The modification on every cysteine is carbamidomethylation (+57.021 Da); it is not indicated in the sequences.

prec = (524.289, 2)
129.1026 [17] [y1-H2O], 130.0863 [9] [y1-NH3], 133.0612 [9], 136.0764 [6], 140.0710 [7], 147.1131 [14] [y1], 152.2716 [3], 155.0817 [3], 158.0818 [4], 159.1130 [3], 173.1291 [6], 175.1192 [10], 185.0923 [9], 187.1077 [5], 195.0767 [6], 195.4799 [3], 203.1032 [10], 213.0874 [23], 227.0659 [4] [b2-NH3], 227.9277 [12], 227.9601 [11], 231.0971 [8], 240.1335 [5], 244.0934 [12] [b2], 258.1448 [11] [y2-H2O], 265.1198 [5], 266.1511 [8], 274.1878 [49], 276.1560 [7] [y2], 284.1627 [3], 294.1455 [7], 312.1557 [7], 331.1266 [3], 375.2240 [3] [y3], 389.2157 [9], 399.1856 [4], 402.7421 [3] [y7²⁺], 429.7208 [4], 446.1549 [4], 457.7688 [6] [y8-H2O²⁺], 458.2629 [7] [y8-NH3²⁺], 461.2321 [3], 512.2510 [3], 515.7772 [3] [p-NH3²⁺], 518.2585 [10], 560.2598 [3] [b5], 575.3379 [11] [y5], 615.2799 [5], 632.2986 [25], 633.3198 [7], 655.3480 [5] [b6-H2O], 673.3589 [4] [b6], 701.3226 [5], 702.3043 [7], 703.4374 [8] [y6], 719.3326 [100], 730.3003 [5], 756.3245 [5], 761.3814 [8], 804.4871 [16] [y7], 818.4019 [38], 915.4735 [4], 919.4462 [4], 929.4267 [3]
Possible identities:
- DQTKSIVEK (prob. 0.99)
Molecular formula: C44H78N12O17
Theoretical neutral mass: 1046.5608 Da
Intensity explained: 23%
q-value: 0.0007
Measured neutral mass: 1046.563 Da
Order taken from the database: D1-Q2

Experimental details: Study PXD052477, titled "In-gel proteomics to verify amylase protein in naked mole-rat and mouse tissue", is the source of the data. Species in the dataset: Mus musculus and Heterocephalus glaber. Sample conditions: extract: in-gel tryptic digest. Digestion was done with trypsin. The instrument was Orbitrap Exploris 480, and the fragmentation method was HCD.